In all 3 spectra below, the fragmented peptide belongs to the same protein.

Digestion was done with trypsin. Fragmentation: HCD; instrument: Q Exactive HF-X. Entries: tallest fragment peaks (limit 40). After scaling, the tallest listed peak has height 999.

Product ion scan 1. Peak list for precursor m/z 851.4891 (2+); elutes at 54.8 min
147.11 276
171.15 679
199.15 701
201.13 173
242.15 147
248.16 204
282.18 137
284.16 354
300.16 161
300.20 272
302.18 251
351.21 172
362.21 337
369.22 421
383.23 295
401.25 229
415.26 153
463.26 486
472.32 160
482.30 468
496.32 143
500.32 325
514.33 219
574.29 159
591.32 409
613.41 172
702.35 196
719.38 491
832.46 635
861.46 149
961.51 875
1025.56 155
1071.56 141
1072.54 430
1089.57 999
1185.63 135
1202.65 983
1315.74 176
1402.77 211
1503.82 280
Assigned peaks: y1 +K = 147.11; y2 +T = 248.16; y3 +N = 362.21; y4 +T = 463.26; y5 +Q = 591.32; y6 +Q = 719.38; y7 +L = 832.46; y8 +E = 961.51; y9 +Q = 1089.57; y10 +L = 1202.65; y11 +L = 1315.74; y12 +S = 1402.77; y13 +T = 1503.82; b2 +VV = 199.15; b3 +T = 300.20; b5 +SL = 500.32; y5-NH3 = 574.29; y6-NH3 = 702.35; y9-H2O = 1071.56; y9-NH3 = 1072.54; y10-NH3 = 1185.63; b3-H2O = 282.18; b4-H2O = 369.22; b5-H2O = 482.30; a2 = 171.15; a5 = 472.32; int VT = 201.13; int LQ = 242.15; int TSL-H2O = 284.16; int TSL = 302.18; int VTSL = 401.25; int TSLL = 415.26
Proposed sequence: VVTSLLQELQQTNTK [90%]

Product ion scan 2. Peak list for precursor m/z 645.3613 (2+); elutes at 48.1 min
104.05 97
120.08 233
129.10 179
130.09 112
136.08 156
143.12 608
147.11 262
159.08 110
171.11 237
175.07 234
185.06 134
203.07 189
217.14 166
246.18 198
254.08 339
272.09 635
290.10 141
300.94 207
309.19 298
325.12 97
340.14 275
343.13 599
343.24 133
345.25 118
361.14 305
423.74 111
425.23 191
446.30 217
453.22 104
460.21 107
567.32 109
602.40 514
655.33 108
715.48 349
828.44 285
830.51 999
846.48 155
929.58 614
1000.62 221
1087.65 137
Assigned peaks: y1 +K = 147.11; y2 +V = 246.18; y3 +V = 345.25; y4 +T = 446.30; y6 +GV = 602.40; y7 +L = 715.48; y8 +D = 830.51; y9 +V = 929.58; y10 +A = 1000.62; y11 +S = 1087.65; b2 +DS = 203.07; b3 +S = 290.10; b4 +A = 361.14; b5 +V = 460.21; y1-H2O = 129.10; y1-NH3 = 130.09; b2-H2O = 185.06; b3-H2O = 272.09; b4-H2O = 343.13; a2 = 175.07; int AV-CO = 143.12; int SA = 159.08; int AV = 171.11
Proposed sequence: DSSAVDLGVTVVK [99%]

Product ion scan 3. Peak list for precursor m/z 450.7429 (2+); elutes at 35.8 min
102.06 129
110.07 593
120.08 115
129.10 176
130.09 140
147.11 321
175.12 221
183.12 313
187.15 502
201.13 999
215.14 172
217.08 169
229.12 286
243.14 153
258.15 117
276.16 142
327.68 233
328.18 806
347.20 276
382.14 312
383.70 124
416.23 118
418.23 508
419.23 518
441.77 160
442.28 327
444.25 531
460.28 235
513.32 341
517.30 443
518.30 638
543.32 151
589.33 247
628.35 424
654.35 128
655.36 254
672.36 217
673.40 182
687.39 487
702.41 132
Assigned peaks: y1 +K = 147.11; y2 +E = 276.16; y3 +A = 347.20; y4 +P = 444.25; y5 +V = 543.32; y6 +E = 672.36; b2 +DL = 229.12; y1-H2O = 129.10; y1-NH3 = 130.09; y2-H2O = 258.15; y6-H2O = 654.35; y6-H2O++ = 327.68; a2 = 201.13; immonium E = 102.06
Proposed sequence: DLEVPAEK [99%]

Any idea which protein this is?
acetyl-CoA C-acetyltransferase (RAK27_11095, A0AAW9K0D9, Carnobacterium maltaromaticum).

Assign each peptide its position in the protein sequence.
DSSAVDLGVTVVK (23-35), DLEVPAEK (326-333), VVTSLLQELQQTNTK (354-368).

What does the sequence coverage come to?
The peptides cover 36 of the 389 residues, i.e. 9%.